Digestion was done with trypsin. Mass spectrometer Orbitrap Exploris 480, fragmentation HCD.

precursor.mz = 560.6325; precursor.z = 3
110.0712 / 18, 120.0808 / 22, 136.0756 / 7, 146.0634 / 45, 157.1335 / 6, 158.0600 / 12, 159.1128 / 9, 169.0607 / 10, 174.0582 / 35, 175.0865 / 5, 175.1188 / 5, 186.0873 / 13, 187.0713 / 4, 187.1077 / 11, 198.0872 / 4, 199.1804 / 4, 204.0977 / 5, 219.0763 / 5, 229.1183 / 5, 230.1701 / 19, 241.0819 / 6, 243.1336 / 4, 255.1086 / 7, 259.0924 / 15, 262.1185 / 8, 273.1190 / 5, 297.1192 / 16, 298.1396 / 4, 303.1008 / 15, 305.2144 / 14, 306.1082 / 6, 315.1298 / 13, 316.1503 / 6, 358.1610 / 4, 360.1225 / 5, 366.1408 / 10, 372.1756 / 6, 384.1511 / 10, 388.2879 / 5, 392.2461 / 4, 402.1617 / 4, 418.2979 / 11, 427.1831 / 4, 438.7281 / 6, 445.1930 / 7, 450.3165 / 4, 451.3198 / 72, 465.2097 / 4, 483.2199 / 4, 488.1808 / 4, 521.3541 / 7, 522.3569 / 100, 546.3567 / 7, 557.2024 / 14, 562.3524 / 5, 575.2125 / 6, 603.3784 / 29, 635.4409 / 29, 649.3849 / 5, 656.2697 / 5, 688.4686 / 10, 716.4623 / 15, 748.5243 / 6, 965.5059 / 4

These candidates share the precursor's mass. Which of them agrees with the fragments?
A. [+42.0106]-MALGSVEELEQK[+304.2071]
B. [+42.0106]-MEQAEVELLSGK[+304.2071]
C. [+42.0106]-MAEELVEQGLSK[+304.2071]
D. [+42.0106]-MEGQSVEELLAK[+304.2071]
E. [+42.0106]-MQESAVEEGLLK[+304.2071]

D, [+42.0106]-MEGQSVEELLAK[+304.2071].

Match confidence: 99%
Annotated peaks:
451.3198 → y1
522.3569 → y2
635.4409 → y3
748.5243 → y4
174.0582 → b1
303.1008 → b2
360.1225 → b3
488.1808 → b4
575.2125 → b5
557.2024 → b5-H2O
656.2697 → b6-H2O
146.0634 → a1
159.1128 → internal-SV-CO
169.0607 → internal-EG-H2O
186.0873 → internal-GQ
187.0713 → internal-EG
187.1077 → internal-SV
229.1183 → internal-VE
241.0819 → internal-EE-H2O
243.1336 → internal-EL
255.1086 → internal-GQS-H2O
259.0924 → internal-EE
273.1190 → internal-GQS
297.1192 → internal-EGQ-H2O
298.1396 → internal-SVE-H2O
315.1298 → internal-EGQ
316.1503 → internal-SVE
358.1610 → internal-VEE
372.1756 → internal-EEL
402.1617 → internal-EGQS
445.1930 → internal-SVEE
305.2144 → whole tag